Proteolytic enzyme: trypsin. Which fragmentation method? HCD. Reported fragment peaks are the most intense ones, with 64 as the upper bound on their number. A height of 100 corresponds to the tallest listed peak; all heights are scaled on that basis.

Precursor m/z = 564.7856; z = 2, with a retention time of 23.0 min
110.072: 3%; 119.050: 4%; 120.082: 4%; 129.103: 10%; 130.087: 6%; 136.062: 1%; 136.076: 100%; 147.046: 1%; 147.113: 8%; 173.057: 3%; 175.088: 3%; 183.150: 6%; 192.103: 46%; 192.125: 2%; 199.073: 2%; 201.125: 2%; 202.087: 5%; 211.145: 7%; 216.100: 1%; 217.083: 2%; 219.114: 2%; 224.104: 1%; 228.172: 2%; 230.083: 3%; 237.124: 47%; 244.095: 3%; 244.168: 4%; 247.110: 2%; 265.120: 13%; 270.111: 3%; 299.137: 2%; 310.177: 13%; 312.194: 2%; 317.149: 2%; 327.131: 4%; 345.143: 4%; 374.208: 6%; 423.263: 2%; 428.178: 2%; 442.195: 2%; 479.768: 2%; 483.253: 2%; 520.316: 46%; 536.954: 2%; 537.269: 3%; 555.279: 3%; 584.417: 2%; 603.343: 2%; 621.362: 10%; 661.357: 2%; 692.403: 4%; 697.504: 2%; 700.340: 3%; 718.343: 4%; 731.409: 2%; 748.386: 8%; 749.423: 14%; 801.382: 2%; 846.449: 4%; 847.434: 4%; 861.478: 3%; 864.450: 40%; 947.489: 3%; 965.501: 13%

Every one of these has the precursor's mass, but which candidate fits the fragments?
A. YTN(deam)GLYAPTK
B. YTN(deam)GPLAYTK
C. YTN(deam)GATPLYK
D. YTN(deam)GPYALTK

Option C, YTN(deam)GATPLYK.

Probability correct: 99%
Peak assignments: 136.076 (Imm-Y), 237.124 (a2), 520.316 (y4), 864.450 (y8), 749.423 (y7), 310.177 (y2), 965.501 (y9), 265.120 (b2), 129.103 (y1-H2O), 621.362 (y5), 147.113 (y1), 211.145 (int. PL), 130.087 (y1-NH3), 183.150 (int. PL-CO), 374.208 (int. PLY), 846.449 (y8-H2O), 692.403 (y6), 345.143 (int. TN(deam)GA), 947.489 (y9-H2O), 244.095 (int. N(deam)GA), 173.057 (int. N(deam)G), 247.110 (b2-H2O), 199.073 (int. TN(deam)-H2O), 217.083 (int. TN(deam)), 312.194 (int. TPL), 483.253 (y9 2+), 423.263 (y3), 731.409 (y7-H2O), 801.382 (b8-H2O)